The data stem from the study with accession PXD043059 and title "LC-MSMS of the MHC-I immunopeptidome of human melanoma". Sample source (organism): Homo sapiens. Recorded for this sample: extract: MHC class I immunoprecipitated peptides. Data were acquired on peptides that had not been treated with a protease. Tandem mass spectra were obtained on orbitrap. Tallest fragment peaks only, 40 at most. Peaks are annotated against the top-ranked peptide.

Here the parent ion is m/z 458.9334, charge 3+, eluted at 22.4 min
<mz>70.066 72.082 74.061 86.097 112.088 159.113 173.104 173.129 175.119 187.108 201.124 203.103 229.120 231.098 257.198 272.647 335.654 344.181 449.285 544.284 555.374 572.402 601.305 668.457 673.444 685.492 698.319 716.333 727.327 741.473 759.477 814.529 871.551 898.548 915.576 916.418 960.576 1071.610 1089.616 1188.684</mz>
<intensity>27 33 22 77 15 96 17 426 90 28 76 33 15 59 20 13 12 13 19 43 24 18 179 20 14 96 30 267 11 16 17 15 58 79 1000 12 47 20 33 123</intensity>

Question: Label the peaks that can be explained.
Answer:
72.082 V immonium
74.061 T immonium
112.088 R-NH3 immonium
159.113 a2
175.119 y1
187.108 b2
673.444 y5
960.576 y7
1071.610 y8-H2O
1089.616 y8
1188.684 y9

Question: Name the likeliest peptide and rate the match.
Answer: SVVETWKKNKR
Certainty: firm

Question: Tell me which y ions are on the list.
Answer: y1, y5, y7, y8 and y9.